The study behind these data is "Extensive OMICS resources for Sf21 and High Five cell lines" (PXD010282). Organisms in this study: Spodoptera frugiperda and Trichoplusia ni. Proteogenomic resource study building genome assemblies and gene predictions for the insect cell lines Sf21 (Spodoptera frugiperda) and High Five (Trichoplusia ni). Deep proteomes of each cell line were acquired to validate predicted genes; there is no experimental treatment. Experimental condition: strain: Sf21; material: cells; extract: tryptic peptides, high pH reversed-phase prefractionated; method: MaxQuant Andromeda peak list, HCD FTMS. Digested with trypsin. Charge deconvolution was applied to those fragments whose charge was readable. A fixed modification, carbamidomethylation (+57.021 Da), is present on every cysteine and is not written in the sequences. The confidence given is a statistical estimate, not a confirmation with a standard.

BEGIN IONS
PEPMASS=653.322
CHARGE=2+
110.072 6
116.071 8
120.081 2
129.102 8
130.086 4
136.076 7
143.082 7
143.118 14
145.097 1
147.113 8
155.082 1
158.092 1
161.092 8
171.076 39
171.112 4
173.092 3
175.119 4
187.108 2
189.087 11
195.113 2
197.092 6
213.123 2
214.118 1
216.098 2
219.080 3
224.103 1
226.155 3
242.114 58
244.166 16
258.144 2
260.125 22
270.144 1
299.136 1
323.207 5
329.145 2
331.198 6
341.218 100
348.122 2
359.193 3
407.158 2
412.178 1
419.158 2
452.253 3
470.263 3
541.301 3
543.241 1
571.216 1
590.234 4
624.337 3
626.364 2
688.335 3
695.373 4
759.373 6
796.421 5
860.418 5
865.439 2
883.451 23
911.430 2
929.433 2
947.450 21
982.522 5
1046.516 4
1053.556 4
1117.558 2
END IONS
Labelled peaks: 129.102 -> y1-H2O, 130.086 -> y1-NH3, 143.118 -> internal AV-CO, 145.097 -> internal TA-CO, 147.113 -> y1, 155.082 -> internal TA-H2O, 161.092 -> a2, 171.076 -> b2-H2O, 171.112 -> internal AV, 173.092 -> internal TA, 187.108 -> internal VS, 189.087 -> b2, 195.113 -> internal PP, 219.080 -> internal AM(+15.99), 226.155 -> y2-H2O, 242.114 -> b3-H2O, 244.166 -> y2, 258.144 -> internal AVS, 260.125 -> b3, 323.207 -> y3-H2O, 331.198 -> a4, 341.218 -> y3, 348.122 -> internal M(+15.99)AE, 359.193 -> b4, 407.158 -> internal STAM(+15.99), 419.158 -> internal AM(+15.99)AE, 452.253 -> y4-H2O, 470.263 -> y4, 541.301 -> y5, 624.337 -> y6-CH4SO, 688.335 -> y6, 695.373 -> y7-CH4SO, 759.373 -> y7, 796.421 -> y8-CH4SO, 860.418 -> y8, 883.451 -> y9-CH4SO, 929.433 -> y9-H2O, 947.450 -> y9, 982.522 -> y10-CH4SO, 1046.516 -> y10, 1053.556 -> y11-CH4SO, 1117.558 -> y11
Best candidate: STAVSTAM(+15.99)AEPPK
Confidence in the match: 0.99
Other possibilities: none in contention
Modifications: oxidation on M8
Theoretical neutral mass: 1304.6282 Da
Share of listed intensity explained: 87%
Cleavages seen: 11 of 12
Residues whose order the peaks leave open: S1-T2